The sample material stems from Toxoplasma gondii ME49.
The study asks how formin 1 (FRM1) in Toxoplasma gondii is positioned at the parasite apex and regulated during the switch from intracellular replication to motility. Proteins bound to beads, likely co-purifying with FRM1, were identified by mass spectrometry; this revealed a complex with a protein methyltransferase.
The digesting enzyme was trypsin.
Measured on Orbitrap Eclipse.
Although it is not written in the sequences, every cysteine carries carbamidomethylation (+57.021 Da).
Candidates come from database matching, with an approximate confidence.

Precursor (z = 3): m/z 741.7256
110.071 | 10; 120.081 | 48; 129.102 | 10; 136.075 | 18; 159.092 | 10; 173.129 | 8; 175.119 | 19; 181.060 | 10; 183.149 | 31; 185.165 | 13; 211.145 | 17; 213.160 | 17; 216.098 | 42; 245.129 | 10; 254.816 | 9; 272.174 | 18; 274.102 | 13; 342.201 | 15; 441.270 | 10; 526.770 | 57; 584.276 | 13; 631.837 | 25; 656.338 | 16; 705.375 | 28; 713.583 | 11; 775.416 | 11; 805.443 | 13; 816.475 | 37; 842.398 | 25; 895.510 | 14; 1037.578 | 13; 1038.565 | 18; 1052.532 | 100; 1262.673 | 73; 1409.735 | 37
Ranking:
1. SQSADLLVFPLPLADALHCR - fairly confident
Modifications: only the fixed ones
Precursor error: +1.4 ppm
Matched intensity: 76%
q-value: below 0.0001
Protein match: Phospholipase, patatin family protein (TGME49_254420, S8GT11)
Taxon: Toxoplasma gondii
Annotation:
110.071 | 10 "imm H"; 120.081 | 48 "imm F"; 129.102 | 10 "?"; 136.075 | 18 "?"; 159.092 | 10 "?"; 173.129 | 8 "?"; 175.119 | 19 "y1"; 181.060 | 10 "?"; 183.149 | 31 "int(PL-CO)"; 185.165 | 13 "int(LV-CO)"; 211.145 | 17 "int(PL)"; 213.160 | 17 "int(LV)"; 216.098 | 42 "b2"; 245.129 | 10 "int(FP)"; 254.816 | 9 "?"; 272.174 | 18 "?"; 274.102 | 13 "int(SAD)"; 342.201 | 15 "int(DLL)"; 441.270 | 10 "int(DLLV)"; 526.770 | 57 "y9^2"; 584.276 | 13 "b6-H2O"; 631.837 | 25 "y11^2"; 656.338 | 16 "y5"; 705.375 | 28 "y12^2"; 713.583 | 11 "?"; 775.416 | 11 "?"; 805.443 | 13 "?"; 816.475 | 37 "?"; 842.398 | 25 "y7"; 895.510 | 14 "?"; 1037.578 | 13 "?"; 1038.565 | 18 "?"; 1052.532 | 100 "y9"; 1262.673 | 73 "y11"; 1409.735 | 37 "y12"